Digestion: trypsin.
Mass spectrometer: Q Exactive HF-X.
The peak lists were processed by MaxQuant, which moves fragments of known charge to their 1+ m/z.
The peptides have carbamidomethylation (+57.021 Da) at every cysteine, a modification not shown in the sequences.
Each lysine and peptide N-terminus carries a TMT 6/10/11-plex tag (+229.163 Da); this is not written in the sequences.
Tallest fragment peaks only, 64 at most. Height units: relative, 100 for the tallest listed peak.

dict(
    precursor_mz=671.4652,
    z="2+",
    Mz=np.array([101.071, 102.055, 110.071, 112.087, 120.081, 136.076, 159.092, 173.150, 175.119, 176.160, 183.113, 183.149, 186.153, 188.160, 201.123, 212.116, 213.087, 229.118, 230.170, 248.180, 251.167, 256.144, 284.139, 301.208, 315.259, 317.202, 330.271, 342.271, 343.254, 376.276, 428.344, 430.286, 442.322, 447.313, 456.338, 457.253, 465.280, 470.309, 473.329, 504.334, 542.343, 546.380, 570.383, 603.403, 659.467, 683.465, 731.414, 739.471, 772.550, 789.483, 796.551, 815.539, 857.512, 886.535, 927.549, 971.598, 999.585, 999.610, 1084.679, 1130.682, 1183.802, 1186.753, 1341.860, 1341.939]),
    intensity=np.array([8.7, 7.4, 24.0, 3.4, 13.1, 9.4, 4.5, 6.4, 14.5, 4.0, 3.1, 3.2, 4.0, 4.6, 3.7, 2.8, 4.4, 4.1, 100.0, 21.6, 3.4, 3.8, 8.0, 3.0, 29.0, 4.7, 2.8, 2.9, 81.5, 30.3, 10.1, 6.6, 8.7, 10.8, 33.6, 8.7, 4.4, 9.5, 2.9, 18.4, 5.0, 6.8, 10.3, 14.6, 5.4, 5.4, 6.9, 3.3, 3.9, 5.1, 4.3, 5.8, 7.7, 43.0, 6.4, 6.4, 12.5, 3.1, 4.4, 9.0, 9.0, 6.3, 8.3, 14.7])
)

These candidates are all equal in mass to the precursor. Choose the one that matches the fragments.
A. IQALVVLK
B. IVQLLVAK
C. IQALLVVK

B, which is IVQLLVAK.

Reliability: 0.99
Annotation: 230.170 = cleaved tag; 343.254 = b1; 376.276 = y1; 315.259 = a1; 447.313 = y2; 570.383 = b3; 101.071 = immonium Q; 442.322 = b2; 546.380 = y3; 430.286 = y2-17; 683.465 = b4; 659.467 = y4; 796.551 = b5; 772.550 = y5